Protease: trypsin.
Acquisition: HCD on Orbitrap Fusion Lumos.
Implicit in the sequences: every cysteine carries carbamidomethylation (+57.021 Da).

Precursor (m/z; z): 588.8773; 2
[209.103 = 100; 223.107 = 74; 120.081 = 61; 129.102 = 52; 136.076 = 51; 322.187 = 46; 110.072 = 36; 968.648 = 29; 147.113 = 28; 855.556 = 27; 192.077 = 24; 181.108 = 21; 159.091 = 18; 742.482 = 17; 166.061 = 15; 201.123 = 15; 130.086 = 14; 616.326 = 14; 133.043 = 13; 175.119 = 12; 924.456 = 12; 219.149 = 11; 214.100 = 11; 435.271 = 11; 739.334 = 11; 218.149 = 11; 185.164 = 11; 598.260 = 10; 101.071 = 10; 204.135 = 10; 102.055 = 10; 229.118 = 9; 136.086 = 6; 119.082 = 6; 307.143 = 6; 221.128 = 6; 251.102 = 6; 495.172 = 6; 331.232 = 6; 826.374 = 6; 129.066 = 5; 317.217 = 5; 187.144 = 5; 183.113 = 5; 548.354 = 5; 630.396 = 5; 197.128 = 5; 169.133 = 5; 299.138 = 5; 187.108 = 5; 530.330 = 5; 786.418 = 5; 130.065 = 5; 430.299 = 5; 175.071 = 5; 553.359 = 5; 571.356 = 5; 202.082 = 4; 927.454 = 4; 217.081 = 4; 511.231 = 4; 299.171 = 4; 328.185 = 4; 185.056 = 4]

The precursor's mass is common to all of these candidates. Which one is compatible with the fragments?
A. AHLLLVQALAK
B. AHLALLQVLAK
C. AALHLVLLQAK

Pick A, AHLLLVQALAK.

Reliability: firm, 99%
Assigned peaks: 147.113: y1, 218.149: y2, 331.232: y3, 530.330: y5, 742.482: y7, 968.648: y9, 553.359: y10^2, 209.103: b2, 322.187: b3, 435.271: b4, 548.354: b5, 129.102: y1-H2O, 130.086: y1-NH3, 201.123: y2-NH3, 181.108: a2, 299.171: internal-VQA, 101.071: immonium Q, 110.072: immonium H